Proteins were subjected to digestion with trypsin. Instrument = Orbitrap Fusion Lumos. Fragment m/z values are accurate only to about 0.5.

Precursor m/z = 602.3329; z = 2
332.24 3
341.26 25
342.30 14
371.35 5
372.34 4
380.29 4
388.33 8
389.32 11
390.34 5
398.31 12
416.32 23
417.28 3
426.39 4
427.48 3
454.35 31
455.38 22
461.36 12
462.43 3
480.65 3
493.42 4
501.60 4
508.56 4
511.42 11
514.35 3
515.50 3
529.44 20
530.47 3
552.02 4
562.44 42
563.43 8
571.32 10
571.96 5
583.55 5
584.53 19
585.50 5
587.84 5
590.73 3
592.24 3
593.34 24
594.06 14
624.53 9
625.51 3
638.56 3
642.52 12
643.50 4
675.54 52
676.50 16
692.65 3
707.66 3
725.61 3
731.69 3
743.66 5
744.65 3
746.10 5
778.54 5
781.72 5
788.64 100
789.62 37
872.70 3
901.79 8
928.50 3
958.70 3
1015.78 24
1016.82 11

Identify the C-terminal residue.
That is lysine (K).

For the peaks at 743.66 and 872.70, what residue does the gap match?
The gap equals 129.04 and corresponds to glutamate (E), which has a residue mass of 129.04.

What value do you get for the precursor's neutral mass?
1202.651 Da = 2 × (m/z − 1.00728).

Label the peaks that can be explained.
y_3 at 332.24 | a_5 at 388.33 | b_5-H2O at 398.31 | b_5 at 416.32 | b_5 13C at 417.28 | y_4 at 461.36 | y_4 13C at 462.43 | b_6-H2O at 511.42 | b_6 at 529.44 | b_6 13C at 530.47 | y_5 at 562.44 | y_5 13C at 563.43 | parent-H2O++ at 593.34 | b_7-H2O at 624.53 | b_7-H2O 13C at 625.51 | b_7 at 642.52 | b_7 13C at 643.50 | y_6 at 675.54 | y_6 13C at 676.50 | b_8-H2O at 725.61 | b_8 at 743.66 | b_8 13C at 744.65 | y_7 at 788.64 | y_7 13C at 789.62 | b_9 at 872.70 | y_8 at 901.79 | y_10 at 1015.78 | y_10 13C at 1016.82

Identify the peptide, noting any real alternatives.
TSGGIILTENAK
Chance of being right: 99%

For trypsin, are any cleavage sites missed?
Missed cleavages: none.

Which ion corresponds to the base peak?
Ion: y_7. m/z: 788.64. Corresponds to the last 7 residues (ILTENAK), charge 1+.